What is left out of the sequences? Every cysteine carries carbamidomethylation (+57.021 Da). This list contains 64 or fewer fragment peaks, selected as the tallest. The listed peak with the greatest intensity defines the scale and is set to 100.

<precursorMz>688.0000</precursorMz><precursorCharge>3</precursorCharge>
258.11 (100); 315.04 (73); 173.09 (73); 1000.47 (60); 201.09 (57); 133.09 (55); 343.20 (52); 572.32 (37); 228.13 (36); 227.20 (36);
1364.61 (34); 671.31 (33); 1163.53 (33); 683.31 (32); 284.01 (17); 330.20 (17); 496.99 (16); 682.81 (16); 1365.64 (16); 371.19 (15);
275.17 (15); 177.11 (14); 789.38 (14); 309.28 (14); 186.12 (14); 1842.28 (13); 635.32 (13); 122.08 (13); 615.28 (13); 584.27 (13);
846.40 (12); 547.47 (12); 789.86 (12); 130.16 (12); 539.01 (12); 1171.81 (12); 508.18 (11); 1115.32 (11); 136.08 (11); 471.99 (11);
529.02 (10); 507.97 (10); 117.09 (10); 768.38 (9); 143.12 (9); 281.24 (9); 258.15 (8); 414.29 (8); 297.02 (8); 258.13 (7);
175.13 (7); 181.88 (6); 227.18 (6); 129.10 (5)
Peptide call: AEGLIN(deam)VSNYSLESGHDQK (98%)
Theoretical neutral mass: 2060.9651 Da
Mass error: +6.3 ppm
Explained intensity: 48%
Bond coverage: 10 of 18
Taxon: Homo sapiens
Residues whose order the peaks leave open: A1-E2, N6-V7, S8-N9, S11-E13, G15-D17, Q18-K19
Assignments:
* 129.10 = y1-H2O
* 136.08 = immonium Y
* 173.09 = a2
* 201.09 = b2
* 227.18 = int LI
* 258.11 = b3
* 258.15 = y2-NH3
* 275.17 = y2
* 343.20 = a4
* 371.19 = b4
* 584.27 = y5
* 671.31 = y6
* 682.81 = y12^2+
* 768.38 = b8-NH3
* 789.86 = y14^2+
* 846.40 = y15^2+
* 1000.47 = y9
* 1163.53 = y10
* 1364.61 = y12

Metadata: The specimen is from Homo sapiens. Cleavage enzyme: trypsin. The fragmentation method was HCD.